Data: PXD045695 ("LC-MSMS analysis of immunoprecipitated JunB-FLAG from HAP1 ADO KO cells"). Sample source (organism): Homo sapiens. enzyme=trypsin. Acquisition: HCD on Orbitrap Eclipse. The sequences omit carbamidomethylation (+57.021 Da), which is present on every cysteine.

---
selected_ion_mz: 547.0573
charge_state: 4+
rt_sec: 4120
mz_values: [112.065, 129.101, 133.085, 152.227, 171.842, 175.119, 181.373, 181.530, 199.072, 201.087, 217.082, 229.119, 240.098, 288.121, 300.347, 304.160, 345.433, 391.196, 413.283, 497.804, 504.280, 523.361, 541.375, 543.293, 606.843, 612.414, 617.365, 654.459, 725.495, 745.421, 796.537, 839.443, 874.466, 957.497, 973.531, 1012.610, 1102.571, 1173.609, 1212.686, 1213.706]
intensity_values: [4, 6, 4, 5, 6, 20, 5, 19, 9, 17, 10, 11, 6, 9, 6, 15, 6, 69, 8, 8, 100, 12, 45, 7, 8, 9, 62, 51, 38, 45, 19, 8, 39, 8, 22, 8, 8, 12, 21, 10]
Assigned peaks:
175.119  y(1) +R
304.160  y(2) +E
391.196  y(3) +S
504.280  y(4) +L
617.365  y(5) +L
745.421  y(6) +Q
874.466  y(7) +E
973.531  y(8) +V
1102.571  y(9) +E
1173.609  y(10) +A
541.375  b(5)
654.459  b(6) +L
725.495  b(7) +A
796.537  b(8) +A
1012.610  b(10) +SE
1212.686  b(12) +AE
606.843  b(12)++
523.361  b(5)-H2O
497.804  b(10)-H2O++
199.072  SE-H2O internal
201.087  EA internal
217.082  SE internal
229.119  EV internal
288.121  ASE internal
Top candidate: KIVSLLAASEAEVEQLLSER
Chance of being right: 0.99
Mods: none
Elemental formula: C95H165N25O33
Monoisotopic mass: 2184.2002 Da
Precursor error: -0.0 ppm
Bond coverage: 14 of 19
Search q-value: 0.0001
From protein: Legumain (LGMN, Q99538)
Residues: 351-370